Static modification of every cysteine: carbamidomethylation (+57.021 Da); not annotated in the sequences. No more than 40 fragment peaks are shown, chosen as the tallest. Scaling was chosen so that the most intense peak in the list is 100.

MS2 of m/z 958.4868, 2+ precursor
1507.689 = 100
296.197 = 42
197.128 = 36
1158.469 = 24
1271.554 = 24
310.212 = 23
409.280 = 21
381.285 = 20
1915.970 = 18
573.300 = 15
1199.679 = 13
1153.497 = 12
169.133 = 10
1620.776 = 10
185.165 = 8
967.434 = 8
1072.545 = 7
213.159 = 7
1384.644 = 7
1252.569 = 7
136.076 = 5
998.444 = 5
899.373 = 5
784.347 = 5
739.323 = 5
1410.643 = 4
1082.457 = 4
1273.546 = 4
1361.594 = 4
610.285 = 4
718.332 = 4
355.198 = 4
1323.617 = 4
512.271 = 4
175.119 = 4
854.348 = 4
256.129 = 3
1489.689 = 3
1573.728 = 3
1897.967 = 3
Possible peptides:
1. VPVIPSAVADLDESNFDK | confident, 99%
Modified residues: none
Precursor error: +0.8 ppm
Matched intensity: 73%
Cleavages seen: 12 of 17
Source protein: protein disulfide-isomerase (NEMVEDRAFT_v1g239368, A7RMG9)
Position in protein: 135-152
Taxon: Nematostella vectensis
Residues whose order the peaks leave open: V1-P2, S14-K18
Assignments: 610.285: y5, 739.323: y6, 854.348: y7, 967.434: y8, 1082.457: y9, 1153.497: y10, 1252.569: y11, 1323.617: y12, 1410.643: y13, 1507.689: y14, 1620.776: y15, 197.128: b2, 296.197: b3, 409.280: b4, 1489.689: y14-H2O, 169.133: a2, 381.285: a4, 1915.970: precursor, 185.165: int VI-CO, 213.159: int VI, 256.129: int PSA, 310.212: int PVI, 355.198: int PSAV

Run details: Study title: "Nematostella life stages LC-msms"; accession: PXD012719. The sample was prepared from Nematostella vectensis. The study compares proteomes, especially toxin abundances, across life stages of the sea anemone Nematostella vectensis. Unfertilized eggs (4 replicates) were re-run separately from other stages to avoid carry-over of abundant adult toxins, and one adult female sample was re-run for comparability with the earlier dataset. Proteins were proteolysed with trypsin. Analysis was carried out on Q Exactive. Fragment peaks have been charge-reduced to 1+ wherever their charge could be determined.